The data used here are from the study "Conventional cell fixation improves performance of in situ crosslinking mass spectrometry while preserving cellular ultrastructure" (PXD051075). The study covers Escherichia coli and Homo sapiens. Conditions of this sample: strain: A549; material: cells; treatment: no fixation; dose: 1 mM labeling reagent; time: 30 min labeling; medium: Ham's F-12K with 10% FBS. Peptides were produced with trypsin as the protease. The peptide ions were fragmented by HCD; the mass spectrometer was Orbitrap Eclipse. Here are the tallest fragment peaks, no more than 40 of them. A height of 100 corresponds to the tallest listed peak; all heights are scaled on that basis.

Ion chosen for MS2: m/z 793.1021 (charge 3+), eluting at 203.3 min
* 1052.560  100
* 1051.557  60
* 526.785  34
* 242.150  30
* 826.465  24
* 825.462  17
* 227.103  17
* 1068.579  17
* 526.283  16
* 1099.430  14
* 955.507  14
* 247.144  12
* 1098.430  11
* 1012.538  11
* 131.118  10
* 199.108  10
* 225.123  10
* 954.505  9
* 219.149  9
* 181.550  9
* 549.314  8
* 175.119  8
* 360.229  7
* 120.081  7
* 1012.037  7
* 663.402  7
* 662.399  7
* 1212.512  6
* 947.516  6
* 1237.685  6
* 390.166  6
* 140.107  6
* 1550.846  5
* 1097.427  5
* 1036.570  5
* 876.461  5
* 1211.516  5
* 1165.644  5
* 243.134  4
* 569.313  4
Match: LQLETEIEALK[Propionyl]EELLFM[Oxidation]KK
Probability correct: 30%
Next best: none
Peak assignments: Imm-F at 120.081 | b(2)-NH3 at 225.123 | b(2) at 242.150 | y(4) at 569.313 | y(15)²⁺ at 947.516 | y(16)²⁺ at 1012.037 | y(16)²⁺+i at 1012.538 | y(17)²⁺ at 1068.579 | y(9) at 1237.685 | y(12) at 1550.846